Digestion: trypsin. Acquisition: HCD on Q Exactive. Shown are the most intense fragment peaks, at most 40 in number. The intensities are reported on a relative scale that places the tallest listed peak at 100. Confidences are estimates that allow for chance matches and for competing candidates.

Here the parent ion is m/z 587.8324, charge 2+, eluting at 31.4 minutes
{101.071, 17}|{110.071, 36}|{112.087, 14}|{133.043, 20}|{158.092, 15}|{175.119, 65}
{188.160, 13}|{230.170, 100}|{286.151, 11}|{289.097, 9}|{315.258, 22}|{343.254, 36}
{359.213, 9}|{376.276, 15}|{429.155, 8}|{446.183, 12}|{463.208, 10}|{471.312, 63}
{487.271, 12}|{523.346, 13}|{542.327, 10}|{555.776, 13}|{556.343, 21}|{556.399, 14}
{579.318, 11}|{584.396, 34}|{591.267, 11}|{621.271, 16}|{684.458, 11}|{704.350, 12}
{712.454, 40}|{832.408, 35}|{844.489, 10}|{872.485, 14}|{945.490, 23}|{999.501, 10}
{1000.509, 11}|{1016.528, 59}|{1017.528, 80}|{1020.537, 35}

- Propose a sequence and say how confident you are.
  - (tmt)-LQLQC(cam)QR (prob. 99%)

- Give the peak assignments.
  101.071 → imm(Q)
112.087 → imm(R-NH3)
133.043 → imm(C(cam))
158.092 → y1-NH3
175.119 → y1
230.170 → intact tag
286.151 → y2-NH3
289.097 → internal QC(cam)
315.258 → a1
343.254 → b1
446.183 → y3-NH3
463.208 → y3
471.312 → b2
556.399 → a3
579.318 → parent-NH3^2
584.396 → b3
591.267 → y4
684.458 → a4
704.350 → y5
712.454 → b4
832.408 → y6
844.489 → a5
872.485 → b5

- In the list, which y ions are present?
  y1, y3, y4, y5 and y6.